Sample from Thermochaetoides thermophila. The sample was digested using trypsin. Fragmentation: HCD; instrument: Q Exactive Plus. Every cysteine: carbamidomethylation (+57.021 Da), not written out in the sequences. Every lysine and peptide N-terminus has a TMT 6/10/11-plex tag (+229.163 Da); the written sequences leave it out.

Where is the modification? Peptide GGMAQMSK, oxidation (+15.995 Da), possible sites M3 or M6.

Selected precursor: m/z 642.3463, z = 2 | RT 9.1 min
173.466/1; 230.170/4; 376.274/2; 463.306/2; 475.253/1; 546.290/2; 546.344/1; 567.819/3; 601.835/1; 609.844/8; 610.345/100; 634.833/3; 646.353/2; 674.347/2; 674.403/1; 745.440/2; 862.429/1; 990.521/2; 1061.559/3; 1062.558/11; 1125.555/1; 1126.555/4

The modified site is M6, giving GGMAQM(ox)SK. ion(s): b4 at 546.290, y3 at 610.345 and b5 at 674.347 | fits: M6 | does not fit: M3.

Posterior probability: 99%
Assignments: 230.170 -> tag ion; 376.274 -> y1; 463.306 -> y2; 475.253 -> b3; 546.290 -> b4; 546.344 -> y3-CH4SO; 610.345 -> y3; 646.353 -> a5; 674.347 -> b5; 674.403 -> y4-CH4SO; 745.440 -> y5-CH4SO